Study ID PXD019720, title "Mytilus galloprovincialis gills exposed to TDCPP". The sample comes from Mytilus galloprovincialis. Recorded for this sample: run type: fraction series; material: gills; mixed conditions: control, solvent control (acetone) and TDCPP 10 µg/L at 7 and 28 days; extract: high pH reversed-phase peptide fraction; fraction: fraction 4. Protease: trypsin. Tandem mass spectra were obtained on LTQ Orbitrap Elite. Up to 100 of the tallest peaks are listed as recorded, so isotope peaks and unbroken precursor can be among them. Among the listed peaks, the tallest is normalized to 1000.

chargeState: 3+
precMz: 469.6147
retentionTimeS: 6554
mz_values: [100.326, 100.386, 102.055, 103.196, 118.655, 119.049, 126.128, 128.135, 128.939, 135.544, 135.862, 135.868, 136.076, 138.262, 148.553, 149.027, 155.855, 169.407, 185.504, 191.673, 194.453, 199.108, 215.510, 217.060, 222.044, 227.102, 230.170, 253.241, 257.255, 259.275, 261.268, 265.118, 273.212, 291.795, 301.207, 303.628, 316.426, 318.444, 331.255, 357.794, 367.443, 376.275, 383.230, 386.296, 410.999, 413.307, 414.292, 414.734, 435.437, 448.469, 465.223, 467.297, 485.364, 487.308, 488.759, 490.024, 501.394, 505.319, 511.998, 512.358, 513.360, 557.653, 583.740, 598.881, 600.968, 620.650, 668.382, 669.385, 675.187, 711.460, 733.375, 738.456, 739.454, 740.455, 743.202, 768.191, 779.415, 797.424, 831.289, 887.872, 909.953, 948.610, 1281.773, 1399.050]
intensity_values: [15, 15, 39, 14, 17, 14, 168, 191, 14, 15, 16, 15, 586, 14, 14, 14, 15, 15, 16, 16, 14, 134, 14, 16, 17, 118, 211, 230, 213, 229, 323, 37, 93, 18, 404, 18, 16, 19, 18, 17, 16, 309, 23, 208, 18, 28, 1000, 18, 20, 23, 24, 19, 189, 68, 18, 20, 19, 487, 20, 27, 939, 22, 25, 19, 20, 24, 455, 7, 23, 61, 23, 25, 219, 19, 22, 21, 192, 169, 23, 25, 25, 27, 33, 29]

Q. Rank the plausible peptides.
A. [+229.1629]-ALVPEYEK[+229.1629]
ID confidence: 0.99
Not ruled out: none

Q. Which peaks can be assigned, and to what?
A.
- imm(E), 102.055
- reporter, 126.128
- reporter, 128.135
- imm(Y), 136.076
- int(PE-CO), 199.108
- int(PE), 227.102
- cleaved tag, 230.170
- a1, 273.212
- b1, 301.207
- y1, 376.275
- a2, 386.296
- b2, 414.292
- a3, 485.364
- y2-H2O, 487.308
- y6-NH3 2+, 488.759
- y2, 505.319
- b3, 513.360
- y3, 668.382
- y3 isotope, 669.385
- a5, 711.460
- b5, 739.454
- b5 isotope, 740.455
- y4-H2O, 779.415
- y4, 797.424